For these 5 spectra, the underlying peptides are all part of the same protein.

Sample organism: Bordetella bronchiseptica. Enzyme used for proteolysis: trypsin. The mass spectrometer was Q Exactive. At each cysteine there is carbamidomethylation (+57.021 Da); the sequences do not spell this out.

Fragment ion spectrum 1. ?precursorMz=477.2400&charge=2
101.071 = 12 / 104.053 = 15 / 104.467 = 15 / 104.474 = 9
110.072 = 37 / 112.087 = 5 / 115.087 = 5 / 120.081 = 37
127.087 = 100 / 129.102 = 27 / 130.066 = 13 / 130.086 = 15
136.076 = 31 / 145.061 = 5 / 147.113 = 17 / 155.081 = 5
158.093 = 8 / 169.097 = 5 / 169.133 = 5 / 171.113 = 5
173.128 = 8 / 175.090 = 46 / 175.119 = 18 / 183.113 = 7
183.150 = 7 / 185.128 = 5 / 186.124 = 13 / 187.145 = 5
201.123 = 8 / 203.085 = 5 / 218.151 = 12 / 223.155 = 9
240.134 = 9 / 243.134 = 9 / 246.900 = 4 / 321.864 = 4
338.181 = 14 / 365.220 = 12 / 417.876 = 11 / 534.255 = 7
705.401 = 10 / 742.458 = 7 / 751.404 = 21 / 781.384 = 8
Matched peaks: 147.113 is y1 +K, 218.151 is y2 +A, 365.220 is y3 +F, 751.404 is y7, 203.085 is b2 +AM, 129.102 is y1-H2O, 130.086 is y1-NH3, 201.123 is y2-NH3, 175.090 is a2, 104.053 is imm(M), 120.081 is imm(F)
Possible peptides:
- AMGSLEFAK, secure

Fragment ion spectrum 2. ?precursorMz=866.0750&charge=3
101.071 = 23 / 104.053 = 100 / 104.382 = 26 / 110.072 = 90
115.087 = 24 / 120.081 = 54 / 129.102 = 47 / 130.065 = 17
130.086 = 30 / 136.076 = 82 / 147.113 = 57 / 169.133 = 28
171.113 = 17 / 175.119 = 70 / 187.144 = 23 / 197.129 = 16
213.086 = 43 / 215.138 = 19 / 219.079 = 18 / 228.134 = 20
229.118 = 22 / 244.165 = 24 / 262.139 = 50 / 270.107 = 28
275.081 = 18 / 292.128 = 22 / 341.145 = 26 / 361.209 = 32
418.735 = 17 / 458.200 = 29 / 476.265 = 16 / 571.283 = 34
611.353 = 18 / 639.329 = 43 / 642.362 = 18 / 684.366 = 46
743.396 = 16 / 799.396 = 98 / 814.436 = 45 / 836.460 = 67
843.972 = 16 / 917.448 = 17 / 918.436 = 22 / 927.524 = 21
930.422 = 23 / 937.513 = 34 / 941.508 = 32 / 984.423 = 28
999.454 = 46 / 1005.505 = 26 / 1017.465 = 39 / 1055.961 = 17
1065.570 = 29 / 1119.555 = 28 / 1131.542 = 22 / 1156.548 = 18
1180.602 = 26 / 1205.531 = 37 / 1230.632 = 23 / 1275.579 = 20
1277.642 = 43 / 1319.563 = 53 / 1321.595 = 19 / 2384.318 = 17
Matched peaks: 147.113 is y1 +K, 262.139 is y2 +D, 361.209 is y3 +V, 611.353 is y5 +HI, 836.460 is y7 +PQ, 418.735 is y7^2, 937.513 is y8 +T, 1065.570 is y10 +GA, 1180.602 is y11 +D, 1277.642 is y12 +P, 639.329 is y12^2, 458.200 is b4, 571.283 is b5 +I, 684.366 is b6 +I, 799.396 is b7 +D, 930.422 is b8 +M, 1017.465 is b9 +S, 1205.531 is b11 +MG, 1319.563 is b12 +N, 129.102 is y1-H2O, 130.086 is y1-NH3, 999.454 is b9-H2O, 984.423 is b19-H2O^2, 213.086 is int(PD), 219.079 is int(MS), 229.118 is int(DI), 270.107 is int(PDG), 341.145 is int(PDGA), 476.265 is int(PQHI), 101.071 is imm(Q), 104.053 is imm(M), 110.072 is imm(H)
Possible peptides:
- RGEDIIDMSMGNPDGATPQHIVDK, secure

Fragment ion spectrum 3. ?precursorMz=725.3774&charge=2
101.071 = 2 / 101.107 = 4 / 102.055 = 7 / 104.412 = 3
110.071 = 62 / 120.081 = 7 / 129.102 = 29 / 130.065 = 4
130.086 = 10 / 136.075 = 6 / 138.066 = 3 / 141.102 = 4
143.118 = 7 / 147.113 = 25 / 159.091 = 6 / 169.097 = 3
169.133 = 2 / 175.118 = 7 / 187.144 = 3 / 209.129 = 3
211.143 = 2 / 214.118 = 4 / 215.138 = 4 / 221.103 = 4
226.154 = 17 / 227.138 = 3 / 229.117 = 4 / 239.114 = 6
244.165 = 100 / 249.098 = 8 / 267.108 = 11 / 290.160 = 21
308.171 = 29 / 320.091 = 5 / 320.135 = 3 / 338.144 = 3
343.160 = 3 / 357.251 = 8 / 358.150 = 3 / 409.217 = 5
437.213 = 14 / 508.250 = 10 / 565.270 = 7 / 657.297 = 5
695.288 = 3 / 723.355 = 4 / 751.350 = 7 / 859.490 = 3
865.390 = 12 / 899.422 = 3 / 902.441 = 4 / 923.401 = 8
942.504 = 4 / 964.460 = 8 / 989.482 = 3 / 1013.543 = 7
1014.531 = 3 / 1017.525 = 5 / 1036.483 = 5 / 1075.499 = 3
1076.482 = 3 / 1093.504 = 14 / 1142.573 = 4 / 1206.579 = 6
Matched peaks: 147.113 is y1 +K, 244.165 is y2 +P, 357.251 is y3 +I, 942.504 is y8, 1013.543 is y9 +A, 1142.573 is y10 +E, 308.171 is b3 +GLH, 437.213 is b4 +E, 508.250 is b5 +A, 565.270 is b6 +G, 751.350 is b7 +W, 865.390 is b8 +N, 964.460 is b9 +V, 1093.504 is b10 +E, 1206.579 is b11 +I, 129.102 is y1-H2O, 130.086 is y1-NH3, 226.154 is y2-H2O, 227.138 is y2-NH3, 290.160 is b3-H2O, 1075.499 is b10-H2O, 1076.482 is b10-NH3, 143.118 is a2, 409.217 is a4, 723.355 is a7, 211.143 is int(IP), 214.118 is int(NV), 229.117 is int(VE), 239.114 is int(HE-CO), 249.098 is int(HE-H2O), 267.108 is int(HE), 320.135 is int(HEA-H2O), 338.144 is int(HEA), 343.160 is int(NVE), 358.150 is int(GWN), 101.107 is imm(K), 102.055 is imm(E), 110.071 is imm(H), 159.091 is imm(W)
Possible peptides:
- GLHEAGWNVEIPK, secure

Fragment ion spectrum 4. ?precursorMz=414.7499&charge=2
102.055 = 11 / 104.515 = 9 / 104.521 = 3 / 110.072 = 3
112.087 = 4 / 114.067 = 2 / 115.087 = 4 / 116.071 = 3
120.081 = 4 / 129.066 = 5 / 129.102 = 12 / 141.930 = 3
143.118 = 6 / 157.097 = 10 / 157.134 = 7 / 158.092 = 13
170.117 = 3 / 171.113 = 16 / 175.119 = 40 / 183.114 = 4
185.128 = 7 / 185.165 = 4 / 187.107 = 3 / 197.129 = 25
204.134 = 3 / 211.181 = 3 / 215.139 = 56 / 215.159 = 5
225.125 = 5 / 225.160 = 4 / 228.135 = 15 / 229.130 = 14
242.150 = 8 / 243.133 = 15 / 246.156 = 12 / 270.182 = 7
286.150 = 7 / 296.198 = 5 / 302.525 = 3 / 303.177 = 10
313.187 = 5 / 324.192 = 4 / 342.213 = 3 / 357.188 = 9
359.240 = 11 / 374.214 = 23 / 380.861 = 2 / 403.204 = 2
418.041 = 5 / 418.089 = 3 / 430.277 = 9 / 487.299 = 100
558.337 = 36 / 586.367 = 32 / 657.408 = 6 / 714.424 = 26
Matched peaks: 175.119 is y1 +R, 246.156 is y2 +A, 359.240 is y3 +L, 430.277 is y4 +A, 487.299 is y5 +G, 586.367 is y6 +V, 243.133 is b2 +EL, 158.092 is y1-NH3, 229.130 is y2-NH3, 342.213 is y3-NH3, 225.125 is b2-H2O, 324.192 is b3-H2O, 102.055 is a1, 215.139 is a2, 129.066 is int(GA), 129.102 is int(VG-CO), 157.097 is int(VG), 157.134 is int(AL-CO), 185.128 is int(AL), 228.135 is int(VGA), 242.150 is int(GAL), 313.187 is int(GALA), 112.087 is imm(R-NH3)
Possible peptides:
- ELVGALAR, secure
Likely co-fragmented peptide: LGVALAGAR [z=2] - 171.113 is b2, 270.182 is b3, 303.177 is y3, 374.214 is y4, 558.337 is y6, 657.408 is y7, 714.424 is y8

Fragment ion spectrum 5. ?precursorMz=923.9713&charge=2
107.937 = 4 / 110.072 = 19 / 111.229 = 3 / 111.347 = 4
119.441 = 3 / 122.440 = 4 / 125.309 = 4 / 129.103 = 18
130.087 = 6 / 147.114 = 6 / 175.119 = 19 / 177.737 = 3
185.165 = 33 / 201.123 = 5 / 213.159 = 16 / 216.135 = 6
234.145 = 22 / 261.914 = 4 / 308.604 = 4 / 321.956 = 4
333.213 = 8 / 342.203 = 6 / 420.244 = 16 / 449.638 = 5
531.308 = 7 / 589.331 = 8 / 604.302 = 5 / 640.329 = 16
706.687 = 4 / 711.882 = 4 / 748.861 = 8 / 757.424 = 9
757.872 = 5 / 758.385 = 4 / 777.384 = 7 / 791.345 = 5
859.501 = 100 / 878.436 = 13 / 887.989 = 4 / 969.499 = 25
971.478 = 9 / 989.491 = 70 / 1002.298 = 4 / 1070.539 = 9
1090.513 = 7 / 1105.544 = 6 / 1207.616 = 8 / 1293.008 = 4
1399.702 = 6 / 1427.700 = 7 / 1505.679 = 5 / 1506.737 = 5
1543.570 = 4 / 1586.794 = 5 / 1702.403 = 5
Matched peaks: 147.114 is y1 +K, 234.145 is y2 +S, 333.213 is y3 +V, 420.244 is y4 +S, 640.329 is y6 +GY, 777.384 is y7 +H, 878.436 is y8 +T, 1090.513 is y10 +PD, 213.159 is b2 +LV, 342.203 is b3 +E, 757.424 is b7, 969.499 is b9 +PD, 1070.539 is b10 +T, 1207.616 is b11 +H, 604.302 is b11^2, 1427.700 is b13 +GY, 757.872 is b14^2 +S, 129.103 is y1-H2O, 130.087 is y1-NH3, 216.135 is y2-H2O, 748.861 is b14-H2O^2, 185.165 is a2, 1399.702 is a13, 110.072 is imm(H)
Possible peptides:
- LVEASTRPDTHGYSVSK, secure

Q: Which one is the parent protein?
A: Aminotransferase (L490_1717, A0ABR4RD63).

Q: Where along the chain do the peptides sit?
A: RGEDIIDMSMGNPDGATPQHIVDK (28-51), LVEASTRPDTHGYSVSK (52-68), ELVGALAR (255-262), GLHEAGWNVEIPK (307-319), AMGSLEFAK (334-342).

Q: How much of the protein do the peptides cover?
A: 18% (71 of 395 residues).